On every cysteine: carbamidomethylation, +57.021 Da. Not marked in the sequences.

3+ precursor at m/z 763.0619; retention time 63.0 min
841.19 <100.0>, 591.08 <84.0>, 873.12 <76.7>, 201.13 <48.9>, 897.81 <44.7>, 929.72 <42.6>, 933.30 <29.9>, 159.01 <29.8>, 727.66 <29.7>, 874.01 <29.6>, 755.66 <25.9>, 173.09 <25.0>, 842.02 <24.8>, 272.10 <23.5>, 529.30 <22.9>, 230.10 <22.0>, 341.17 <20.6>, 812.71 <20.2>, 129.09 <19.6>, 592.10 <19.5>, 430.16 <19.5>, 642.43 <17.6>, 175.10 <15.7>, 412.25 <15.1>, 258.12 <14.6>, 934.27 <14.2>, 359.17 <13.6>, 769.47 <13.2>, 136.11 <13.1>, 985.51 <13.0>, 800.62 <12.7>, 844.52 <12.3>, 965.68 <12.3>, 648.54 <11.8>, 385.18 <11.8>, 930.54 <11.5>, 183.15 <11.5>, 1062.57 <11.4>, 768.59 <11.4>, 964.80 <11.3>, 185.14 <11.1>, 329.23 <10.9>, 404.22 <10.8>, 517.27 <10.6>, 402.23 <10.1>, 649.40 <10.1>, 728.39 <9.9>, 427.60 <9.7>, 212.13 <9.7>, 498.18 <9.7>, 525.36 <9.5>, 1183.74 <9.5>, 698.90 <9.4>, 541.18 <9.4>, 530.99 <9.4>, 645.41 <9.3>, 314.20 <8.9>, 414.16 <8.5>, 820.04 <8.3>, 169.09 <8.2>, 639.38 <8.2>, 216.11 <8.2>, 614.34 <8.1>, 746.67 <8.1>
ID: TGAEALGSM(+15.99)GTDTPIAVLSARPR
Confidence in the match: almost certain
PTMs: oxidation on M9 | Formula: C95H163N29O34S | Calculated mass: 2286.1638 Da | Error: +0.0 ppm | Intensity explained: 34% | Bonds covered: 12 of 22 | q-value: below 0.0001
Labelled peaks:
841.19 <100.0> "unknown", 591.08 <84.0> "y11++", 873.12 <76.7> "y17++", 201.13 <48.9> "unknown", 897.81 <44.7> "unknown", 929.72 <42.6> "y18++", 933.30 <29.9> "unknown", 159.01 <29.8> "b2", 727.66 <29.7> "y14++", 874.01 <29.6> "unknown", 755.66 <25.9> "unknown", 173.09 <25.0> "unknown", 842.02 <24.8> "unknown", 272.10 <23.5> "y2", 529.30 <22.9> "unknown", 230.10 <22.0> "b3", 341.17 <20.6> "b4-H2O", 812.71 <20.2> "unknown", 129.09 <19.6> "unknown", 592.10 <19.5> "unknown", 430.16 <19.5> "b5", 642.43 <17.6> "unknown", 175.10 <15.7> "y1", 412.25 <15.1> "unknown", 258.12 <14.6> "unknown", 934.27 <14.2> "unknown", 359.17 <13.6> "b4", 769.47 <13.2> "unknown", 136.11 <13.1> "unknown", 985.51 <13.0> "unknown", 800.62 <12.7> "unknown", 844.52 <12.3> "y16++", 965.68 <12.3> "unknown", 648.54 <11.8> "y12++", 385.18 <11.8> "unknown", 930.54 <11.5> "unknown", 183.15 <11.5> "unknown", 1062.57 <11.4> "y10-NH3", 768.59 <11.4> "unknown", 964.80 <11.3> "unknown", 185.14 <11.1> "unknown", 329.23 <10.9> "unknown", 404.22 <10.8> "unknown", 517.27 <10.6> "unknown", 402.23 <10.1> "unknown", 649.40 <10.1> "unknown", 728.39 <9.9> "unknown", 427.60 <9.7> "unknown", 212.13 <9.7> "unknown", 498.18 <9.7> "unknown", 525.36 <9.5> "unknown", 1183.74 <9.5> "unknown", 698.90 <9.4> "y13++", 541.18 <9.4> "unknown", 530.99 <9.4> "unknown", 645.41 <9.3> "unknown", 314.20 <8.9> "unknown", 414.16 <8.5> "unknown", 820.04 <8.3> "unknown", 169.09 <8.2> "unknown", 639.38 <8.2> "unknown", 216.11 <8.2> "unknown", 614.34 <8.1> "unknown", 746.67 <8.1> "unknown"

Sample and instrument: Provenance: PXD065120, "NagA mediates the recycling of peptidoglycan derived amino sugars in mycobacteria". Origin (species): Mycolicibacterium smegmatis. Sample details: material: whole cells; medium: Middlebrook 7H9; time: mid-exponential phase (OD600 0.8); genotype: nagA deletion mutant. The enzyme used for digestion was trypsin. Run on Orbitrap Fusion. Expect fragment mass errors of up to 0.5 m/z.